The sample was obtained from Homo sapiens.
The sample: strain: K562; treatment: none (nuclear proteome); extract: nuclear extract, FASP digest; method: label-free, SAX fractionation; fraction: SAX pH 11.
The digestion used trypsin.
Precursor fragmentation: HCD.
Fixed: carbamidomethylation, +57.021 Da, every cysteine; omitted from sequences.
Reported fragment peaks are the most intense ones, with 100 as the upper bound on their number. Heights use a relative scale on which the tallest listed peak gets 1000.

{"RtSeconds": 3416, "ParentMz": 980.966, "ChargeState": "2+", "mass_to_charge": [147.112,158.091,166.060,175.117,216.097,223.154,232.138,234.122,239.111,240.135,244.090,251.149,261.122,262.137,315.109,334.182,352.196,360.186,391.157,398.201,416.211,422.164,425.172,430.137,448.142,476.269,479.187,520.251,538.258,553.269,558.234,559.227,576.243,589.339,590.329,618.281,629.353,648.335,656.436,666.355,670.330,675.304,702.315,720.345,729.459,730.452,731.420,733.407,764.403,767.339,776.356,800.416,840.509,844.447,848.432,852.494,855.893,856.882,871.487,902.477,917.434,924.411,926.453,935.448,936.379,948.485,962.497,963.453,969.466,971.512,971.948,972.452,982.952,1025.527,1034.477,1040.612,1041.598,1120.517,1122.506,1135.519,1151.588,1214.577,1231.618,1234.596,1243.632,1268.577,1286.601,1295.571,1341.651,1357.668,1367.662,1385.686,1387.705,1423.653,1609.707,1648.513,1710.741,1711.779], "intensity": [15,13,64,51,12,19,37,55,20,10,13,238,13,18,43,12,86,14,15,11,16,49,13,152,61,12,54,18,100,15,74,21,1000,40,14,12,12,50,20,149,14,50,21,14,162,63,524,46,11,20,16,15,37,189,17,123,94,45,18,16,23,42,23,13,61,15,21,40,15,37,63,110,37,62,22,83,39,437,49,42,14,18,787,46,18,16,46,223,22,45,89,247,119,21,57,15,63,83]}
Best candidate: IHTGEKPYVCTVPGCDK
Confidence in the match: 99%
Monoisotopic mass: 1959.9183 Da
Share of listed intensity explained: 47%
Backbone bonds with an ion: 14 of 16
Taxon: Homo sapiens
Precursor neutral mass: 1959.917 Da
Order not shown by the fragments: G4-E5, P7-Y8
Marked peaks:
147.112	y1
223.154	a2
239.111	int HT
251.149	b2
261.122	int PY
262.137	y2
315.109	int PGC
334.182	b3-H2O
352.196	b3
360.186	int PYV
416.211	int TGEK
422.164	y3
425.172	int HTGE
430.137	int PGCD
479.187	y4
520.251	b5-H2O
538.258	b5
558.234	y5-H2O
559.227	y5-NH3
576.243	y5
648.335	b6-H2O
666.355	b6
675.304	y6
776.356	y7
855.893	y15²⁺
924.411	y16²⁺
926.453	b8
936.379	y8
971.948	p-H2O²⁺
972.452	p-NH3²⁺
1025.527	b9
1268.577	b11-H2O
1286.601	b11
1295.571	y11
1367.662	b12-H2O
1385.686	b12
1423.653	y12
1609.707	y14
1710.741	y15